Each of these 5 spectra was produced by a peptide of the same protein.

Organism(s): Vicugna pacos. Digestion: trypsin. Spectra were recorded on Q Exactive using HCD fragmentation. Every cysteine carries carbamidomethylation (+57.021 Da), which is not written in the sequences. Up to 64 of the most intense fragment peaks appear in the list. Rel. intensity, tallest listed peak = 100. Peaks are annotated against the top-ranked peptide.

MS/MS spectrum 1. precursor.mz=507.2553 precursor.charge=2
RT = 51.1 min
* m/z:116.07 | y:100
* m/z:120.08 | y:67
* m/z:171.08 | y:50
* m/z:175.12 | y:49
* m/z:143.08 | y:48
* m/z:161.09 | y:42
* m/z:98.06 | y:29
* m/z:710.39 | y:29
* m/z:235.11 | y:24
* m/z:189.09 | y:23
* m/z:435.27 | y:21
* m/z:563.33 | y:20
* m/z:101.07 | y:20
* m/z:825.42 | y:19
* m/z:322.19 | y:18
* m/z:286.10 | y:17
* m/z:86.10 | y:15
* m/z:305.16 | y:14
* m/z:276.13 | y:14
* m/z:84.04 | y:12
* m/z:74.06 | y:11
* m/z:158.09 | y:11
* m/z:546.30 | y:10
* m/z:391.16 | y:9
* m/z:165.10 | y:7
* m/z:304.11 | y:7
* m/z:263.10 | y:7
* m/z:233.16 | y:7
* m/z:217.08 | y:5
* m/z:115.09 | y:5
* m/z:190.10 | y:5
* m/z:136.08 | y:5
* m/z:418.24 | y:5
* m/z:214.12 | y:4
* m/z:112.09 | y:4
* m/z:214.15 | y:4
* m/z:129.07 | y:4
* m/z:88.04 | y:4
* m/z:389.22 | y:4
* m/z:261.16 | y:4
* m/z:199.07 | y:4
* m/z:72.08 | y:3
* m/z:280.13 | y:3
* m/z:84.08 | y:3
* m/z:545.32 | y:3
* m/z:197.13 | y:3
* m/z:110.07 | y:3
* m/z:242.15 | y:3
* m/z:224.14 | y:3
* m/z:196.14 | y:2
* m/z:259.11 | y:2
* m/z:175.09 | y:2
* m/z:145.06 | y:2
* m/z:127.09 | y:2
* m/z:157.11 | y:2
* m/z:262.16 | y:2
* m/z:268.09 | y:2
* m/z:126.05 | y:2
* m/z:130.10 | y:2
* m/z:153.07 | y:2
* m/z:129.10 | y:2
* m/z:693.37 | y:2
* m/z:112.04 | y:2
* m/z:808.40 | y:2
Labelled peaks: 175.12 is y1, 322.19 is y2, 435.27 is y3, 563.33 is y4, 710.39 is y5, 825.42 is y6, 189.09 is b2, 304.11 is b3, 157.11 is y1-H2O, 158.09 is y1-NH3, 305.16 is y2-NH3, 418.24 is y3-NH3, 545.32 is y4-H2O, 546.30 is y4-NH3, 693.37 is y5-NH3, 808.40 is y6-NH3, 171.08 is b2-H2O, 286.10 is b3-H2O, 161.09 is a2, 199.07 is int TD-H2O, 214.15 is int QL-CO, 217.08 is int TD, 233.16 is int LF-CO, 235.11 is int DF-CO, 242.15 is int QL, 261.16 is int LF, 263.10 is int DF, 276.13 is int FQ, 389.22 is int FQL, 391.16 is int DFQ, 74.06 is T immonium, 84.04 is Q-NH3 immonium, 86.10 is L/I immonium, 88.04 is D immonium, 101.07 is Q immonium, 112.09 is R-NH3 immonium, 120.08 is F immonium
Top hit: STDFQLFR
Confidence: firm
Other candidates: none

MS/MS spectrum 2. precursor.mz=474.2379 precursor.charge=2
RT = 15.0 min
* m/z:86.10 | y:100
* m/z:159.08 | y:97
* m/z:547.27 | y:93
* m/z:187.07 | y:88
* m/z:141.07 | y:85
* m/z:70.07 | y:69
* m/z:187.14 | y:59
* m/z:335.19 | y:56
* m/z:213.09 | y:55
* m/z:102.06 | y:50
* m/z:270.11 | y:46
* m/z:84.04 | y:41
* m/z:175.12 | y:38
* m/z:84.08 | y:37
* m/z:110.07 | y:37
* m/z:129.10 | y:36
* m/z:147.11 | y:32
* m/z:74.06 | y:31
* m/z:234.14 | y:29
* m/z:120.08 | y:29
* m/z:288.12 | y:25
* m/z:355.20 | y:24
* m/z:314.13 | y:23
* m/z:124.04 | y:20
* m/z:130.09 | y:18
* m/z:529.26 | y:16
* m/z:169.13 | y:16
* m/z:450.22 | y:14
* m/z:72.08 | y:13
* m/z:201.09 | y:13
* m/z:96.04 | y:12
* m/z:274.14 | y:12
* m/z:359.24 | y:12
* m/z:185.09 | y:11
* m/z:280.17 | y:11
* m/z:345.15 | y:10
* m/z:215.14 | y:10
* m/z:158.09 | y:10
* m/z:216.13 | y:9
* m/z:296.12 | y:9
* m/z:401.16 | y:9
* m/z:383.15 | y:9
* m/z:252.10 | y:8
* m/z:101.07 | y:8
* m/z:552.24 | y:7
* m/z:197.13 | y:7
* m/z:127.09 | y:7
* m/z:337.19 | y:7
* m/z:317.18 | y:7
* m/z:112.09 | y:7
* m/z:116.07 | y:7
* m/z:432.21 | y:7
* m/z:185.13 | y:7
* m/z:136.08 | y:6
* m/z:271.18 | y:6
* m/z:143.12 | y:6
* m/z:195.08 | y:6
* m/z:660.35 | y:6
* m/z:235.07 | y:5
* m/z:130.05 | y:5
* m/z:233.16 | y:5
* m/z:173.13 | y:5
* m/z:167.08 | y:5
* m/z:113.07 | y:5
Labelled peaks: 147.11 is y1, 234.14 is y2, 335.19 is y3, 450.22 is y4, 547.27 is y5, 274.14 is y5 2+, 660.35 is y6, 187.07 is b2, 288.12 is b3, 129.10 is y1-H2O, 130.09 is y1-NH3, 216.13 is y2-H2O, 317.18 is y3-H2O, 432.21 is y4-H2O, 529.26 is y5-H2O, 270.11 is b3-H2O, 159.08 is a2, 185.09 is int PD-CO, 187.14 is int TL-CO, 197.13 is int TL-H2O, 213.09 is int PD, 215.14 is int TL, 296.12 is int PDT-H2O, 314.13 is int PDT, 401.16 is int PDTS, 70.07 is P immonium, 74.06 is T immonium, 84.04 is E-H2O immonium, 84.08 is K-NH3 immonium, 86.10 is L/I immonium, 102.06 is E immonium
Top hit: GETLPDTSK
Confidence: firm
Other candidates: none

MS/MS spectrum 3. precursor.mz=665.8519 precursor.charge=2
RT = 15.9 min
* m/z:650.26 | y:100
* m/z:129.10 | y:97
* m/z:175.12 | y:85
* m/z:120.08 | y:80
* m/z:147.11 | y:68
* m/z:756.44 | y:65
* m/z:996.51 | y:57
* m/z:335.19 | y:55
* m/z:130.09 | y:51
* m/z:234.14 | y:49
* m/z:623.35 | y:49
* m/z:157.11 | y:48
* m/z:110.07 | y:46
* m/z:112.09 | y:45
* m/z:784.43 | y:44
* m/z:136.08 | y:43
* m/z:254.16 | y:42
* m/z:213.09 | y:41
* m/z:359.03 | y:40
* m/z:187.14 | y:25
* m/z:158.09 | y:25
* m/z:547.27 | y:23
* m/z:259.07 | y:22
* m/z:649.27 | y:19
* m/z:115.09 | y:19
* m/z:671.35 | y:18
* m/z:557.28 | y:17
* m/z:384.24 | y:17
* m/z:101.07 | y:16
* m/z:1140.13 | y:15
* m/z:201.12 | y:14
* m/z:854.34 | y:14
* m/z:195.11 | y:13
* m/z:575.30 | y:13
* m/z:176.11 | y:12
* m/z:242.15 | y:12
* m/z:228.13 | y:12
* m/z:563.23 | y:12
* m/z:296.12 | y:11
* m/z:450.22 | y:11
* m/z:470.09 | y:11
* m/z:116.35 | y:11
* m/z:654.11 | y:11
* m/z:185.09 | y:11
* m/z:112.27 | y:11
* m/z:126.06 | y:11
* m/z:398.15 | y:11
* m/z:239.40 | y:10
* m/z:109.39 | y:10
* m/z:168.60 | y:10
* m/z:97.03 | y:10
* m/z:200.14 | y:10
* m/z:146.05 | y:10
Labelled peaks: 147.11 is y1, 234.14 is y2, 335.19 is y3, 450.22 is y4, 547.27 is y5, 228.13 is b2, 384.24 is b3, 671.35 is b6, 784.43 is b7, 996.51 is b9, 129.10 is y1-H2O, 130.09 is y1-NH3, 200.14 is a2, 756.44 is a7, 112.09 is R-NH3 immonium
Top hit: NLRGETLPDTSK
Confidence: firm
Other candidates: none

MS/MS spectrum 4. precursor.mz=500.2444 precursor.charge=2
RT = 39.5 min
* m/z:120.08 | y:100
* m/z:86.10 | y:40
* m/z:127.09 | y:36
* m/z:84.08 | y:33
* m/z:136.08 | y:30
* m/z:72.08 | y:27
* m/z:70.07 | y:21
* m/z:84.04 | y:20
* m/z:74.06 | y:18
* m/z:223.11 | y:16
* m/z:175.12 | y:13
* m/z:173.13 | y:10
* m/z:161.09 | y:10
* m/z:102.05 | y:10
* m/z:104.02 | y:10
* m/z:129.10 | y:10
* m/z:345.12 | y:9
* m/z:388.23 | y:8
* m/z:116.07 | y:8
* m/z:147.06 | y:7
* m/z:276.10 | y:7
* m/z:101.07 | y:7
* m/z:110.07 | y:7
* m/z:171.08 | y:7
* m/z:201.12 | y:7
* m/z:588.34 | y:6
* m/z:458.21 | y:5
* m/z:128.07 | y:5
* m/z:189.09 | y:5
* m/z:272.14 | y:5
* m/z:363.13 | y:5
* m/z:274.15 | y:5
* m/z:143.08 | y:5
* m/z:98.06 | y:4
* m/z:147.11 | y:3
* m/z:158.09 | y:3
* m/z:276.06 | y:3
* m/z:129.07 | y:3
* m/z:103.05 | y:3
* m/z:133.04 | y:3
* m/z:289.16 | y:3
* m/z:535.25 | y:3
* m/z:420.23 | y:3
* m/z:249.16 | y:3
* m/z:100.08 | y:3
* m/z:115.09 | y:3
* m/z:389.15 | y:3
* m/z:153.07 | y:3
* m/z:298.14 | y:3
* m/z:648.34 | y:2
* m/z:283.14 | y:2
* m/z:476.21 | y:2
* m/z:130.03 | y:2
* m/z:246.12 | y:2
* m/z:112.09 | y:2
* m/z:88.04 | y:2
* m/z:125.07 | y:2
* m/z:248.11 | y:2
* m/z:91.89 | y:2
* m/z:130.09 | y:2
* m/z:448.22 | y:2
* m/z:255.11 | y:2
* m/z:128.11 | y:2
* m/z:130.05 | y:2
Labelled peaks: 147.11 is y1, 420.23 is y3, 535.25 is y4, 648.34 is y5, 189.09 is b2, 129.10 is y1-H2O, 130.09 is y1-NH3, 171.08 is b2-H2O, 74.06 is a1, 161.09 is a2, 389.15 is int LDC, 84.08 is K-NH3 immonium, 86.10 is L/I immonium, 88.04 is D immonium, 133.04 is C(cam) immonium, 136.08 is Y immonium
Top hit: TSYLDCIK
Confidence: firm
Other candidates: none

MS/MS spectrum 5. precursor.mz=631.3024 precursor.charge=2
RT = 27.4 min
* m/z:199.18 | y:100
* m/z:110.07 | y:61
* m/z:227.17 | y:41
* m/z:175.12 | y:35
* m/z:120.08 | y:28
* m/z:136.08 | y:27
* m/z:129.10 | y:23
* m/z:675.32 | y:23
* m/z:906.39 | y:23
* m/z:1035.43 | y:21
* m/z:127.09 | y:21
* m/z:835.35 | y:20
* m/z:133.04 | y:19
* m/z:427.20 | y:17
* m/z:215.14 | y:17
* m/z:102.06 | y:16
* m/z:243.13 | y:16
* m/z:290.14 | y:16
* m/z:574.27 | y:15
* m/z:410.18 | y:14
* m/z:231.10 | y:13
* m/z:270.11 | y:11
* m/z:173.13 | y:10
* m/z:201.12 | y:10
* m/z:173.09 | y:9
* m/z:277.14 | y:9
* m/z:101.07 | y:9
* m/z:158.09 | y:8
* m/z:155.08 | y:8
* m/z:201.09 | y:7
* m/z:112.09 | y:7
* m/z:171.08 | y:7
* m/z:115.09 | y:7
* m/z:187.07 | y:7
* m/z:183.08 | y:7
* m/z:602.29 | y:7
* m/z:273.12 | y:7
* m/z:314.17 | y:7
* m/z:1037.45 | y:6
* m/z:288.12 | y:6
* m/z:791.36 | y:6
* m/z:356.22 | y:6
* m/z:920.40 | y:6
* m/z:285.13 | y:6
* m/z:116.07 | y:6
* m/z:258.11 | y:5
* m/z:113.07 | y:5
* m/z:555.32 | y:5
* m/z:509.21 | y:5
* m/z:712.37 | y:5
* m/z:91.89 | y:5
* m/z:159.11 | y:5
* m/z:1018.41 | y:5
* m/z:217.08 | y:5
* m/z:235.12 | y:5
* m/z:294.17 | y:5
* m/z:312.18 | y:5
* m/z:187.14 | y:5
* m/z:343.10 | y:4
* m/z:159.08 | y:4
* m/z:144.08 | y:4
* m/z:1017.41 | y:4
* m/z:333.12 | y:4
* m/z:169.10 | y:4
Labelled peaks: 290.14 is y2, 427.20 is y3, 574.27 is y4, 675.32 is y5, 835.35 is y6, 906.39 is y7, 1035.43 is y8, 227.17 is b2, 356.22 is b3, 273.12 is y2-NH3, 410.18 is y3-NH3, 1017.41 is y8-H2O, 1018.41 is y8-NH3, 509.21 is y8-H2O 2+, 199.18 is a2, 173.09 is int EA-CO, 183.08 is int EA-H2O, 201.09 is int EA, 215.14 is int LE-CO, 243.13 is int LE, 285.13 is int FH, 294.17 is int HR, 314.17 is int LEA, 333.12 is int ACT, 102.06 is E immonium, 110.07 is H immonium, 112.09 is R-NH3 immonium, 120.08 is F immonium, 133.04 is C(cam) immonium
Top hit: LLEACTFHRD
Confidence: firm
Other candidates: none

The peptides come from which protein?
Serotransferrin (LOC102544452, A0ABM5CQ71).

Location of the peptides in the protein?
TSYLDCIK (61-68), STDFQLFR (302-309), NLRGETLPDTSK (348-359), GETLPDTSK (351-359), LLEACTFHRD (698-707).

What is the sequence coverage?
38 of 707 residues, which is 5%.